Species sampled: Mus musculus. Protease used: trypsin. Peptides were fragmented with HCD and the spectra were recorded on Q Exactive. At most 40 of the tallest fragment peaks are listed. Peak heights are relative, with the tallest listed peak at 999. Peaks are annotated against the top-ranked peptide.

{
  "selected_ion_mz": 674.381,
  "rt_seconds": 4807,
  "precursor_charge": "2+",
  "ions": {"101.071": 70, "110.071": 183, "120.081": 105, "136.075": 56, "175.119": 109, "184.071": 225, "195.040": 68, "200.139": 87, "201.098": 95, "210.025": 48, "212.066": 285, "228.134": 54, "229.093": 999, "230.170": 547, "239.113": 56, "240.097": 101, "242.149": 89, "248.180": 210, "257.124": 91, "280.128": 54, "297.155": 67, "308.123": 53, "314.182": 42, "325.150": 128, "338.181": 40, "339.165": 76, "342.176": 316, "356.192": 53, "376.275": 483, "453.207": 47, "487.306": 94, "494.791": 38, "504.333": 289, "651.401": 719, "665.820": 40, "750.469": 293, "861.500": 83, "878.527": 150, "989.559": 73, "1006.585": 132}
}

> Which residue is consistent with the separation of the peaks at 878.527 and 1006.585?
That is a gap of 128.058, so it matches glutamine (Q) (residue mass 128.059).

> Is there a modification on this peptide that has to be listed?
Yes, as follows: a TMT 6/10/11-plex tag on K9.

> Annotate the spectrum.
376.275 = y1+ +K[TMT6plex] | 504.333 = y2+ +Q | 651.401 = y3+ +F | 750.469 = y4+ +V | 878.527 = y5+ +Q | 1006.585 = y6+ +Q | 229.093 = b2+ +NN | 342.176 = b3+ +I | 487.306 = y2-NH3+ | 861.500 = y5-NH3+ | 989.559 = y6-NH3+ | 212.066 = b2-NH3+ | 325.150 = b3-NH3+ | 453.207 = b4-NH3+ | 201.098 = a2+ | 314.182 = a3+ | 200.139 = internal NI-CO | 228.134 = internal NI | 242.149 = internal IQ | 257.124 = internal QQ | 356.192 = internal NIQ | 101.071 = Q immonium | 120.081 = F immonium | 230.170 = intact tag

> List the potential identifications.
NNIQQVFQK[TMT6plex] (confidence 0.99)

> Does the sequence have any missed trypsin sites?
None were missed.